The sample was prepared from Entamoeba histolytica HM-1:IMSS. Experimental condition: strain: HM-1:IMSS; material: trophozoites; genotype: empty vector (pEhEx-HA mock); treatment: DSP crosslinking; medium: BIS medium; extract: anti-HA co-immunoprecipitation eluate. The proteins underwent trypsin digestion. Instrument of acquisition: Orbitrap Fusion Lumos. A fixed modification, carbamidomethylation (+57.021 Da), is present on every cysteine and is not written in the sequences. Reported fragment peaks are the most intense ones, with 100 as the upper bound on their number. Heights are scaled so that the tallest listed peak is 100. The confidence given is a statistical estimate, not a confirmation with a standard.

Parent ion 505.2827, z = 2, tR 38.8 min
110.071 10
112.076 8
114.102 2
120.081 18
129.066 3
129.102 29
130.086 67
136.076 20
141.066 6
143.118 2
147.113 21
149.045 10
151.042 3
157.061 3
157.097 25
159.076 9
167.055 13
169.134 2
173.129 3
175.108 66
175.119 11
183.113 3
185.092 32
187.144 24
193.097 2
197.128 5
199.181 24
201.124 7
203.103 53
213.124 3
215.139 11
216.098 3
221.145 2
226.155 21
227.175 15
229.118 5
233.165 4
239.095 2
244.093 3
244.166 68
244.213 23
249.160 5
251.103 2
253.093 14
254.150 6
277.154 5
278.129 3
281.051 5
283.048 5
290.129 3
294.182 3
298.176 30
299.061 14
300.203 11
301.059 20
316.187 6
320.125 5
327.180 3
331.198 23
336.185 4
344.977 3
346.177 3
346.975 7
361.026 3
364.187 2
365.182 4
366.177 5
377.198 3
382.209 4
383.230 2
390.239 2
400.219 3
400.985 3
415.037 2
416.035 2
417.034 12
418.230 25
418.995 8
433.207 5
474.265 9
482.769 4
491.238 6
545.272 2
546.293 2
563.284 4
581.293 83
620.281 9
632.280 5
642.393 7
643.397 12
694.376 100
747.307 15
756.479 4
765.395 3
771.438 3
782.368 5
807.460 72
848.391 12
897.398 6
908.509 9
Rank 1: TTIIYSSPK (99%)
Precursor mass error: +1.7 ppm; Matched intensity: 65%; Species: Entamoeba histolytica; Observed mass: 1008.551 Da; Stretches of unproven order: none
Peak labels: 129.102 = y1-H2O, 130.086 = y1-NH3, 136.076 = Y immonium, 147.113 = y1, 175.108 = a2, 185.092 = b2-H2O, 187.144 = internal TI-CO, 197.128 = internal TI-H2O, 199.181 = internal II-CO, 203.103 = b2, 215.139 = internal TI, 226.155 = y2-H2O, 227.175 = internal II, 244.166 = y2, 249.160 = internal IY-CO, 251.103 = internal YS, 277.154 = internal IY, 298.176 = b3-H2O, 316.187 = b3, 331.198 = y3, 346.177 = internal IYS-H2O, 364.187 = internal IYS, 390.239 = internal IIY, 400.219 = y4-H2O, 418.230 = y4, 563.284 = y5-H2O, 581.293 = y5, 694.376 = y6, 807.460 = y7, 908.509 = y8